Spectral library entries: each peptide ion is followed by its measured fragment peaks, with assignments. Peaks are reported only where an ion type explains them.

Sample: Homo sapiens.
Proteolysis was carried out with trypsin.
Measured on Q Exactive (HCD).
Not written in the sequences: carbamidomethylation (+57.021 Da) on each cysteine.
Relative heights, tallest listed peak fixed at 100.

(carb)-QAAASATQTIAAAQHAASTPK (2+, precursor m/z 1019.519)
mz:101.072 int:4 "imm Q"
mz:110.072 int:4 "imm H"
mz:129.103 int:10 "y1-H2O"
mz:144.077 int:5 "a1"
mz:147.113 int:5 "y1"
mz:172.072 int:33 "b1"
mz:200.103 int:4 "internal AQ"
mz:226.083 int:4 "b2-NH3"
mz:230.115 int:4 "internal TQ"
mz:243.109 int:61 "b2"
mz:244.166 int:22 "y2"
mz:297.120 int:11 "b3-NH3"
mz:314.146 int:100 "b3"
mz:331.161 int:4 "internal TQT"
mz:368.158 int:4 "b4-NH3"
mz:385.183 int:50 "b4"
mz:454.207 int:17 "b5-H2O"
mz:472.218 int:12 "b5"
mz:503.286 int:5 "y5"
mz:525.243 int:20 "b6-H2O"
mz:574.322 int:13 "y6"
mz:626.290 int:5 "b7-H2O"
mz:711.384 int:8 "y7"
mz:839.431 int:11 "y8"
mz:855.396 int:8 "b9-H2O"
mz:873.401 int:5 "b9"
mz:910.474 int:15 "y9"
mz:981.506 int:27 "y10"
mz:1011.016 int:4 "precursor-NH3++"
mz:1052.550 int:41 "y11"
mz:1165.630 int:15 "y12"
mz:1266.681 int:17 "y13"
mz:1495.778 int:9 "y15"
Chance of being right: 90%

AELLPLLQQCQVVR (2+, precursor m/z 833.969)
mz:101.072 int:3 "imm Q"
mz:102.056 int:4 "imm E"
mz:173.093 int:12 "a2"
mz:175.119 int:15 "y1"
mz:183.150 int:19 "internal LP-CO"
mz:201.088 int:70 "b2"
mz:211.144 int:18 "internal LP"
mz:242.150 int:4 "internal LQ"
mz:274.187 int:3 "y2"
mz:286.177 int:8 "a3"
mz:314.172 int:73 "b3"
mz:324.228 int:8 "internal LLP"
mz:620.848 int:30 "y10++"
mz:661.346 int:9 "y5"
mz:677.391 int:4 "y11++"
mz:789.403 int:19 "y6"
mz:900.448 int:3 "y7-NH3"
mz:917.465 int:31 "y7"
mz:1030.544 int:26 "y8"
mz:1143.636 int:9 "y9"
mz:1240.686 int:100 "y10"
Chance of being right: 99%

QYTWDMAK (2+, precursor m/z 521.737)
mz:101.072 int:20 "a1"
mz:104.053 int:27 "imm M"
mz:129.103 int:88 "y1-H2O"
mz:130.087 int:64 "y1-NH3"
mz:136.076 int:67 "imm Y"
mz:147.113 int:92 "y1"
mz:159.092 int:68 "imm W"
mz:200.140 int:15 "y2-H2O"
mz:201.124 int:14 "y2-NH3"
mz:218.150 int:70 "y2"
mz:247.076 int:15 "internal DM"
mz:260.140 int:23 "internal TW-CO"
mz:264.135 int:38 "a2"
mz:274.119 int:37 "b2-H2O"
mz:275.101 int:11 "b2-NH3"
mz:288.135 int:17 "internal TW"
mz:302.114 int:22 "internal WD"
mz:317.140 int:9 "y5-NH3++"
mz:349.191 int:72 "y3"
mz:375.166 int:15 "b3-H2O"
mz:403.162 int:45 "internal TWD"
mz:433.155 int:12 "internal WDM"
mz:464.219 int:100 "y4"
mz:512.733 int:32 "precursor-H2O++"
mz:650.299 int:63 "y5"
mz:676.274 int:87 "b5-H2O"
mz:751.346 int:69 "y6"
mz:807.315 int:22 "b6-H2O"
mz:878.359 int:9 "b7-H2O"
mz:914.410 int:9 "y7"
Chance of being right: 99%

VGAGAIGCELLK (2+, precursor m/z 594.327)
mz:101.072 int:5 "internal GA-CO"
mz:102.056 int:3 "imm E"
mz:129.066 int:10 "internal GA"
mz:129.103 int:37 "a2"
mz:130.087 int:16 "y1-NH3"
mz:147.114 int:23 "y1"
mz:157.098 int:62 "b2"
mz:186.088 int:15 "internal GAG"
mz:200.103 int:10 "internal AGA"
mz:215.140 int:17 "internal EL-CO"
mz:218.060 int:9 "internal GC"
mz:228.135 int:13 "b3"
mz:242.186 int:4 "y2-H2O"
mz:243.134 int:19 "internal EL"
mz:257.125 int:36 "internal GAGA"
mz:260.198 int:13 "y2"
mz:285.155 int:3 "b4"
mz:328.197 int:16 "a5"
mz:347.104 int:17 "internal GCE"
mz:356.193 int:12 "b5"
mz:373.281 int:9 "y3"
mz:403.163 int:4 "internal CEL"
mz:416.732 int:3 "y7++"
mz:460.187 int:23 "internal IGCE"
mz:502.324 int:4 "y4"
mz:662.358 int:4 "y5"
mz:719.376 int:100 "y6"
mz:832.462 int:41 "y7"
mz:903.495 int:12 "y8"
mz:960.525 int:33 "y9"
mz:1031.557 int:5 "y10"
mz:1088.583 int:25 "y11"
Chance of being right: 99%